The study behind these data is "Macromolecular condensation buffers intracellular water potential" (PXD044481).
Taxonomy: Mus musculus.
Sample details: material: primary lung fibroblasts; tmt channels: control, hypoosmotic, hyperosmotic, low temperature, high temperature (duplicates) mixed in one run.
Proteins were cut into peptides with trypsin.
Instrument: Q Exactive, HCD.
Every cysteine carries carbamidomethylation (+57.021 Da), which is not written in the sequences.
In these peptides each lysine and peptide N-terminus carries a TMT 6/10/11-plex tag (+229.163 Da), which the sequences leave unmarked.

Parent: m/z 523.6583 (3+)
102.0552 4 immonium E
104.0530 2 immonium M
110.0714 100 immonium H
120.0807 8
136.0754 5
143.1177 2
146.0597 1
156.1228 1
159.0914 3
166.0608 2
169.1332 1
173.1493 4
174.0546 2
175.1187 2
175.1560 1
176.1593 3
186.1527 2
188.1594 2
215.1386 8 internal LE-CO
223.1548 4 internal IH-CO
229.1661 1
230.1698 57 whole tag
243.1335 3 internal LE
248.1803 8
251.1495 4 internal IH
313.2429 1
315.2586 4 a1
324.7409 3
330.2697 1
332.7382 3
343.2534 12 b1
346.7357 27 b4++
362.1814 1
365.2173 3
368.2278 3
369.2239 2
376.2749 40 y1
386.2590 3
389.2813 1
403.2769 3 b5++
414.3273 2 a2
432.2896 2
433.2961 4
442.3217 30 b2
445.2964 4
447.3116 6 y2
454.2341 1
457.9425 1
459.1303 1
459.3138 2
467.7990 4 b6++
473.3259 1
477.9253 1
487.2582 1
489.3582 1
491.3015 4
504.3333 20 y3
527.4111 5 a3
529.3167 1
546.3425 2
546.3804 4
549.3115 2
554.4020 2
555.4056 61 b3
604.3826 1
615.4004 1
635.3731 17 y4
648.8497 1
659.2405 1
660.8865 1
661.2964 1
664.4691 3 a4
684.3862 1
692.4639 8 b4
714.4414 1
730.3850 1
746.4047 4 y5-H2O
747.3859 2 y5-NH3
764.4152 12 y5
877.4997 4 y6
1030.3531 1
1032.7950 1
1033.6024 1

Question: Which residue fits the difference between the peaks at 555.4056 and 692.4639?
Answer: Here the gap is 137.0583, a match for histidine (H) with its residue mass of 137.0589.

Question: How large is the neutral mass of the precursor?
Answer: 1567.953 Da, obtained as 3 × (m/z − 1.00728).

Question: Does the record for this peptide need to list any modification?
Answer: No, none to report.

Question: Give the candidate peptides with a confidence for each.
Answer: IVIHLEMGAK
Match probability: 99%

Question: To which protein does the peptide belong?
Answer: Carboxypeptidase Q (Cpq, Q9WVJ3), residues 250 to 259.

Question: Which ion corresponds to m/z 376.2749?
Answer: What appears at m/z 376.2749 is y1, namely the last residue (K), charge 1+.

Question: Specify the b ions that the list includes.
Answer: b1, b2, b3, b4, b5 and b6.

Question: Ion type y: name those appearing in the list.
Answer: y1, y2, y3, y4, y5 and y6.